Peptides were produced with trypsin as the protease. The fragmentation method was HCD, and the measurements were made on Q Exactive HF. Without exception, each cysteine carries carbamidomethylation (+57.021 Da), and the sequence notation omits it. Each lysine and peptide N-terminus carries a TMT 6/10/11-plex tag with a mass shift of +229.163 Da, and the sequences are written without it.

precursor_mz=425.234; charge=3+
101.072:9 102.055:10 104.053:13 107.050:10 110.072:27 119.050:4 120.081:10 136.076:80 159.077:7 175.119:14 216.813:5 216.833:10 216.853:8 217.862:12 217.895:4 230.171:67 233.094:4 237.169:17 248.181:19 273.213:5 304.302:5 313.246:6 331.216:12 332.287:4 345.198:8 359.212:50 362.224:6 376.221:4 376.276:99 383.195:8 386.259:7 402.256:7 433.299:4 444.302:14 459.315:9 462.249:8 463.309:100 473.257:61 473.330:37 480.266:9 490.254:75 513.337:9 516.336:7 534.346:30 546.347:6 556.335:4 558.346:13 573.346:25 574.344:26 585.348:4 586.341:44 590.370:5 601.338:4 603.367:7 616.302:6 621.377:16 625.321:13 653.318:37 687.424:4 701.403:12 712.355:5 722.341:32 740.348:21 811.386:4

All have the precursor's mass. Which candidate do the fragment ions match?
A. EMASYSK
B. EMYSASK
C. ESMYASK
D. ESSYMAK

B. Matched ions (b and y): 5 for A, 9 for B, 6 for C and 2 for D.

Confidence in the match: confident, 99%
Annotation:
y1: 376.276
y2: 463.309
y3: 534.346
y4: 621.377
b1: 359.212
b2: 490.254
b3: 653.318
b4: 740.348
b5: 811.386
y3-18: 516.336
y4-18: 603.367
b4-18: 722.341
a1: 331.216
a3: 625.321
a4: 712.355
internal SA: 159.077
imm E: 102.055
imm M: 104.053
imm Y: 136.076
intact tag: 230.171